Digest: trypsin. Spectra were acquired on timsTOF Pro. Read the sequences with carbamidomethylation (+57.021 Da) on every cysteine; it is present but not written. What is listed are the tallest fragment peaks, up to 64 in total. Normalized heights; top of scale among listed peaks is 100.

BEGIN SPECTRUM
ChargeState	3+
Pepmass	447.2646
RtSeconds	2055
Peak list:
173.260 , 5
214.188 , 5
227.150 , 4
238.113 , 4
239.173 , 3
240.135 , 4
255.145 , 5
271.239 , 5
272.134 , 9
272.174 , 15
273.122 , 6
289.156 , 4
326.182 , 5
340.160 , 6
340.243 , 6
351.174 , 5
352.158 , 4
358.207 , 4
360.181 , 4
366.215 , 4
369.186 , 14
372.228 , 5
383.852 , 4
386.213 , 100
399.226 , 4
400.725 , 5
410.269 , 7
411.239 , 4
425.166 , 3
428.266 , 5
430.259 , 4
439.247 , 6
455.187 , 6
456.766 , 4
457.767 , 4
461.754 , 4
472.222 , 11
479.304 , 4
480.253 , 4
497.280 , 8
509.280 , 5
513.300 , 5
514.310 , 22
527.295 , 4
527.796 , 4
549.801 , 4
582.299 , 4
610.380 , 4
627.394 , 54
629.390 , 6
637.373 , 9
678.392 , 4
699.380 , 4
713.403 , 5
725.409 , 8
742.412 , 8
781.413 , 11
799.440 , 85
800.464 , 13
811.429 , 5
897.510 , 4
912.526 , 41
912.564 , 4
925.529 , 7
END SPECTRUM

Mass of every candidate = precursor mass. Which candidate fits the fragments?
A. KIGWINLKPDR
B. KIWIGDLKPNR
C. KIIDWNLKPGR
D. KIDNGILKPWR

B, namely KIWIGDLKPNR.

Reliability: 99%
Fragment matches:
214.188: a2
272.134: y2-NH3
369.186: y3-NH3
386.213: y3
399.226: IGDL internal
411.239: b3-NH3
428.266: b3
456.766: y8^2+
472.222: WIGD internal
497.280: y4-NH3
514.310: y4
549.801: y9^2+
627.394: y5
713.403: b6
742.412: y6
799.440: y7
912.526: y8